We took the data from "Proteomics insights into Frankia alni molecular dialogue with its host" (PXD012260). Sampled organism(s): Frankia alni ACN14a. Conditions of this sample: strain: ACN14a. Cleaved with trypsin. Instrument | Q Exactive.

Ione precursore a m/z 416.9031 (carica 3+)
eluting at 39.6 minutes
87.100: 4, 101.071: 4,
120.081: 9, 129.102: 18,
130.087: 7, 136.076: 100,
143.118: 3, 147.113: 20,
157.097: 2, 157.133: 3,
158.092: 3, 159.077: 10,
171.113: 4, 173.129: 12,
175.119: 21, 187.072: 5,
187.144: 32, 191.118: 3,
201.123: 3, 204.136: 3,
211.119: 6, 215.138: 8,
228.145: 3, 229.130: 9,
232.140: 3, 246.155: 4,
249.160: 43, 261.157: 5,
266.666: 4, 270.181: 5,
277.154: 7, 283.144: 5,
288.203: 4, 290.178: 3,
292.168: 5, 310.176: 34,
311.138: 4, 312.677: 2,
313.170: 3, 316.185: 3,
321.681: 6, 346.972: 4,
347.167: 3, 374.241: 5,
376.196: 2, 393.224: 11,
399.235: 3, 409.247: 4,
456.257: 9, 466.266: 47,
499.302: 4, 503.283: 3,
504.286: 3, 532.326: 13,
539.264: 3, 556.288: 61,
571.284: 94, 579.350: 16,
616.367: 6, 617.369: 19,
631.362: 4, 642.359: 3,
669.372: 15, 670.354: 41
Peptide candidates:
1. ARLDDVIGVYK, 0.99
Mods: none | Elemental formula: C56H93N15O17 | Calculated monoisotopic mass: 1247.6874 Da | Intensity explained: 54% | Bonds covered: 9 of 10 | Protein's organism: Frankia alni | Residues the ladder does not order: L3-D4
Matched peaks:
87.100: 4 (?), 101.071: 4 (?),
120.081: 9 (?), 129.102: 18 (y1-18),
130.087: 7 (y1-17), 136.076: 100 (imm. Y),
143.118: 3 (IG-28 internal), 147.113: 20 (y1),
157.097: 2 (GV internal), 157.133: 3 (?),
158.092: 3 (?), 159.077: 10 (?),
171.113: 4 (IG internal), 173.129: 12 (?),
175.119: 21 (?), 187.072: 5 (?),
187.144: 32 (?), 191.118: 3 (?),
201.123: 3 (?), 204.136: 3 (?),
211.119: 6 (b2-17), 215.138: 8 (?),
228.145: 3 (b2), 229.130: 9 (?),
232.140: 3 (?), 246.155: 4 (?),
249.160: 43 (?), 261.157: 5 (?),
266.666: 4 (?), 270.181: 5 (VIG internal),
277.154: 7 (?), 283.144: 5 (?),
288.203: 4 (?), 290.178: 3 (y5^2),
292.168: 5 (y2-18), 310.176: 34 (y2),
311.138: 4 (?), 312.677: 2 (?),
313.170: 3 (?), 316.185: 3 (?),
321.681: 6 (?), 346.972: 4 (?),
347.167: 3 (?), 374.241: 5 (?),
376.196: 2 (?), 393.224: 11 (y10^3),
399.235: 3 (?), 409.247: 4 (y3),
456.257: 9 (b4), 466.266: 47 (y4),
499.302: 4 (?), 503.283: 3 (?),
504.286: 3 (?), 532.326: 13 (?),
539.264: 3 (?), 556.288: 61 (?),
571.284: 94 (b5), 579.350: 16 (y5),
616.367: 6 (?), 617.369: 19 (?),
631.362: 4 (?), 642.359: 3 (a6),
669.372: 15 (?), 670.354: 41 (b6)
Looks chimeric with: TLLELGGK, charge 2, m/z 415.75; its peaks: y2 204.14, b2 215.14, y3 261.16, y4 374.24, y5 503.28, y6 616.37